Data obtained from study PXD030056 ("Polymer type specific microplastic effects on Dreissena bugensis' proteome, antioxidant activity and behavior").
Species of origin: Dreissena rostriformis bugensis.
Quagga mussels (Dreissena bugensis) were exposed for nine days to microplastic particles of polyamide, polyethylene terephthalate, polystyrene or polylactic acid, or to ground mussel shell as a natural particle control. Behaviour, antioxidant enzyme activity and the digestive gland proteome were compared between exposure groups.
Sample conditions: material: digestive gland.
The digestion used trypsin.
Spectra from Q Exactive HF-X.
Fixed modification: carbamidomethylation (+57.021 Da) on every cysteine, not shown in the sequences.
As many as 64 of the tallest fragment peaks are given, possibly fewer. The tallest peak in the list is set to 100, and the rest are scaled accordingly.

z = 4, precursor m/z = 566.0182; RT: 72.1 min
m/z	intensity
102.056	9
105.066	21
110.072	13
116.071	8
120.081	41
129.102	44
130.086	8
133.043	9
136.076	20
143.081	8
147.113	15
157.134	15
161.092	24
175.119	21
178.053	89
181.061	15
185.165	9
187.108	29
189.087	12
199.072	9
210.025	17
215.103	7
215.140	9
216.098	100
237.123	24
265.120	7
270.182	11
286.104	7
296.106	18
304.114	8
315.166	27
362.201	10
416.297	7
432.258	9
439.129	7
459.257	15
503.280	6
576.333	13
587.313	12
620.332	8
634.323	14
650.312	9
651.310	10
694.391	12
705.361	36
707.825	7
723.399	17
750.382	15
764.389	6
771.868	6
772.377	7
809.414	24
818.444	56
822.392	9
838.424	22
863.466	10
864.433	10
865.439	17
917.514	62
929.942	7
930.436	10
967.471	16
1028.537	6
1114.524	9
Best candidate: TSDVTNTKGNEFEDFCLKR, very strong
PTMs: only the fixed ones; Elemental formula: C95H149N27O35S; Precursor error: +0.3 ppm; Intensity explained: 23%; Bonds covered: 13 of 18; Source protein: RNA helicase (DPMN_150876, A0A9D4J6E5); Neutral mass: 2260.044 Da; Stretches of unproven order: T1-S2, T5-N6, G9-E11, L17-K18
Ions assigned: 175.119 y1 | 416.297 y3 | 576.333 y4 | 723.399 y5 | 362.201 y5^2 | 838.424 y6 | 967.471 y7 | 1114.524 y8 | 707.825 y11^2 | 771.868 y12^2 | 822.392 y13^2 | 929.942 y15^2 | 189.087 b2 | 304.114 b3 | 286.104 b3-H2O | 161.092 a2 | 102.056 imm. E | 120.081 imm. F | 133.043 imm. C(cam) | 930.436 y15^2+i
Probable co-eluting peptide: SQVLAMNIEK/2 at m/z 566.81, with 147.113 y1 | 216.098 b2 | 315.166 b3 | 503.280 y4 | 634.323 y5 | 705.361 y6 | 818.444 y7 | 917.514 y8